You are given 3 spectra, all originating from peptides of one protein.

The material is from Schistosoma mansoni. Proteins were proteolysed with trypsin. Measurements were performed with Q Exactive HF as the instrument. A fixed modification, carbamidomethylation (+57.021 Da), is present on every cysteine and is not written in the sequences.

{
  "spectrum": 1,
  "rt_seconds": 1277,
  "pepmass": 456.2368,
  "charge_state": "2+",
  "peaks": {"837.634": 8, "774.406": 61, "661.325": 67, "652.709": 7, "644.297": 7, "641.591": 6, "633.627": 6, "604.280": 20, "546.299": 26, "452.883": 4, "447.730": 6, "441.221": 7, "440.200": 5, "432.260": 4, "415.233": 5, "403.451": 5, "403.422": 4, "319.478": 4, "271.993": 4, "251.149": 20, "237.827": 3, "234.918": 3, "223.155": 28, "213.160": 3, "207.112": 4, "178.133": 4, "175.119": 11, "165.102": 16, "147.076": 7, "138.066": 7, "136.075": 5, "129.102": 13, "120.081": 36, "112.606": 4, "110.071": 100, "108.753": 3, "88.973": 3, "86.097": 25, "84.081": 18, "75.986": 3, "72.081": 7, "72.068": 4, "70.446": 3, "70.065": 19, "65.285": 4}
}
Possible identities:
1) HLDNLGSR: high, 99%
Assignments: 86.10 [imm(L/I)]; 110.07 [imm(H)]; 175.12 [y1]; 223.16 [a2]; 251.15 [b2]; 415.23 [y4-NH3]; 432.26 [y4]; 546.30 [y5]; 644.30 [y6-NH3]; 661.33 [y6]; 774.41 [y7]

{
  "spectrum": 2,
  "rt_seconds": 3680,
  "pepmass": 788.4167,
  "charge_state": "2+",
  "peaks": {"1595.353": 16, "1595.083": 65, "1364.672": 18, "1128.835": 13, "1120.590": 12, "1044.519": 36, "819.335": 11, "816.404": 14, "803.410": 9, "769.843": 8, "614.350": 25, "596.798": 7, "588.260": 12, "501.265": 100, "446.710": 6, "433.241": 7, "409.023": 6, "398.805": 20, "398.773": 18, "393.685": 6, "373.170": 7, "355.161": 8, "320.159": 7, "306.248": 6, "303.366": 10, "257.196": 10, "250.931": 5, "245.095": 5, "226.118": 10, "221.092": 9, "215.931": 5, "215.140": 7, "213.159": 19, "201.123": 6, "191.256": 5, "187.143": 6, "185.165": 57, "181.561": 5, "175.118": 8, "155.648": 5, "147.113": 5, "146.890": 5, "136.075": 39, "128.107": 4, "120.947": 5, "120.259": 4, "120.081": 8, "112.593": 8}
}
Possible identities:
1) LVYGVDLSDLPQEK: high, 99%
Assignments: 136.08 [imm(Y)]; 147.11 [y1]; 185.17 [a2]; 201.12 [int LS]; 213.16 [b2]; 221.09 [int YG]; 226.12 [int PQ]; 320.16 [int VYG]; 355.16 [int PQE]; 433.24 [b4]; 501.27 [y4]; 614.35 [y5]; 816.40 [y7]; 1044.52 [y9]

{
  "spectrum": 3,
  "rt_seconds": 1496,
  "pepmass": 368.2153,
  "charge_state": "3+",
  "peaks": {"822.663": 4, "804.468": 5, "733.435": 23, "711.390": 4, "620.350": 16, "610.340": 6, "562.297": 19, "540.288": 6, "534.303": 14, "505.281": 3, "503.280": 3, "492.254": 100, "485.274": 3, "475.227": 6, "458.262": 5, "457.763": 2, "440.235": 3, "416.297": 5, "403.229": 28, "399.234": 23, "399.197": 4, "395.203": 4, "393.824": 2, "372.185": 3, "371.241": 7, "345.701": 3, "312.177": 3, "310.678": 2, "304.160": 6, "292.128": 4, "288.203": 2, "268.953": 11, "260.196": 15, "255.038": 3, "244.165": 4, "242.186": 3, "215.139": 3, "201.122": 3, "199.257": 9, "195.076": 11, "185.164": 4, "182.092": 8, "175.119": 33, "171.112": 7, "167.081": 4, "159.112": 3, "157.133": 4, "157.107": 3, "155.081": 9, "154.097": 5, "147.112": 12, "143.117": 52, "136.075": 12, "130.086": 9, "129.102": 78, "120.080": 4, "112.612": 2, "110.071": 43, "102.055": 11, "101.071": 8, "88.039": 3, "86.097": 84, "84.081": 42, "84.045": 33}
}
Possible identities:
1) AVQAIKPGYR: high, 99%
Assignments: 84.05 [imm(Q-NH3)]; 84.08 [imm(K-NH3)]; 86.10 [imm(L/I)]; 101.07 [imm(Q)]; 136.08 [imm(Y)]; 143.12 [a2]; 155.08 [int PG]; 157.11 [y1-H2O]; 171.11 [b2]; 175.12 [y1]; 242.19 [int IK]; 310.68 [y5 2+]; 395.20 [y3]; 475.23 [y4-NH3]; 492.25 [y4]; 620.35 [y5]; 733.44 [y6]; 804.47 [y7]
Likely interfering peptide: RLEYHVER, 3+, precursor 367.86. Ions: 304.16 [y2]; 399.23 [b3]; 403.23 [y3]; 540.29 [y4]; 562.30 [b4]

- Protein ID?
  Putative tuberin (A0A3Q0KNZ6).